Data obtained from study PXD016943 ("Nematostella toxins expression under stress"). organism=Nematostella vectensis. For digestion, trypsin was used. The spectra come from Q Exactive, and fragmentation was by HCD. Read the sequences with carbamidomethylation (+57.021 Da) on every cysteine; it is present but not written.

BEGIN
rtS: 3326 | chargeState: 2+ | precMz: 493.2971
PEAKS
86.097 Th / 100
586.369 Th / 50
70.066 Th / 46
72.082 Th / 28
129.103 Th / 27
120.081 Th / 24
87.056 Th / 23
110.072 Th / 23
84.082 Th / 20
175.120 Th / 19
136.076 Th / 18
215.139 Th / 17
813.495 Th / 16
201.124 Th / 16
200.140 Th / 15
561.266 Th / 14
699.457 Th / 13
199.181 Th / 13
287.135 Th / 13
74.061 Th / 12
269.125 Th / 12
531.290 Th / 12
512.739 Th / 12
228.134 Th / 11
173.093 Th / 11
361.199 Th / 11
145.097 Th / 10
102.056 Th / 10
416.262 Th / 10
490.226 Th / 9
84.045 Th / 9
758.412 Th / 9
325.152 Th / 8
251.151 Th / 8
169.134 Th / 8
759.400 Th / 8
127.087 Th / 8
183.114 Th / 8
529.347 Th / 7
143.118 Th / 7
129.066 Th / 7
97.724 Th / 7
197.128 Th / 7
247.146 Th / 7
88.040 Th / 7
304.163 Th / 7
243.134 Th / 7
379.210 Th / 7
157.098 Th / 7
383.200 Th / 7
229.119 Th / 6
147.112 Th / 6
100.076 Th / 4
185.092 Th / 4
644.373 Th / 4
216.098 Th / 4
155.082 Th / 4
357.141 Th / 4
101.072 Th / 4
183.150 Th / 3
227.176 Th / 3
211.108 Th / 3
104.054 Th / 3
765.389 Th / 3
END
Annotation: 86.097 immonium L/I | 586.369 y5 | 87.056 immonium N | 175.120 y1 | 813.495 y7 | 699.457 y6 | 287.135 b3 | 74.061 immonium T | 269.125 b3-H2O | 173.093 b2 | 145.097 a2 | 416.262 y3 | 84.045 immonium Q-NH3 | 529.347 y4 | 155.082 b2-H2O | 101.072 immonium Q
Call: ATNLGLIQR, almost certain
Calculated monoisotopic mass: 984.5716 Da
Mass error: +8.1 ppm
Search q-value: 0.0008
From protein: Glucosidase II subunit alpha (NEMVEDRAFT_v1g238696, A7RJ81)
Residues: 523-531
Organism: Nematostella vectensis